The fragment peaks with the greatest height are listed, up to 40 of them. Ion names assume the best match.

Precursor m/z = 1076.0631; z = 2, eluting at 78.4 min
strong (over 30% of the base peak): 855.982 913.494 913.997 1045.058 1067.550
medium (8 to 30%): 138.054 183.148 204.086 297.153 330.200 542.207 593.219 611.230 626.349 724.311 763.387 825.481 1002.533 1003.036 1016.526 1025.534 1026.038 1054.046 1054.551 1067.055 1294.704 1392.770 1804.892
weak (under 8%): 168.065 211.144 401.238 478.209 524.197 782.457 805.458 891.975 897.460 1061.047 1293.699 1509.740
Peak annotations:
y15++ 855.982
y16++ isotope 913.997
y16++ 913.494
p-NH3++ 1067.550
p-H2O++ 1067.055
b6-H2O+ 611.230
b5+ 542.207
y12-NH3+ 1392.770
b13++ 763.387
y6+ 626.349
b7-H2O+ 724.311
y3+ 330.200
y11-NH3+ isotope 1294.704
b16-NH3+ 1804.892
internal-PI-CO 183.148
internal-PQA 297.153
b18++ 1016.526
y11-NH3+ 1293.699
internal-PI 211.144
b5-H2O+ 524.197
y4+ 401.238
y14++ 805.458
y7+ 782.457
Best candidate: [-17.0265]-QVDDTSIVVRWSRPQAPIT (prob. 90%)
Modified residues: cyclisation to pyroglutamate on the N-terminus | Calculated monoisotopic mass: 2150.1120 Da | Mass error: -0.2 ppm | From protein: Fibronectin (FN1, P02751) | Location: 821-839 | Measured neutral mass: 2150.112 Da | Order not shown by the fragments: Q1-D3, S6-S12, P14-Q15, P17-I18

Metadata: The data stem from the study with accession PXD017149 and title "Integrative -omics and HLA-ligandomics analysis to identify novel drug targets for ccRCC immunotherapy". Sample origin: Homo sapiens. Recorded for this sample: material: tumor tissue; clinical group: clear cell renal cell carcinoma; extract: HLA class II peptides (Tü39 and L243 immunoprecipitation). A protease was not used on the sample before the peptides were measured. Peptides were fragmented with HCD and the spectra were recorded on LTQ Orbitrap.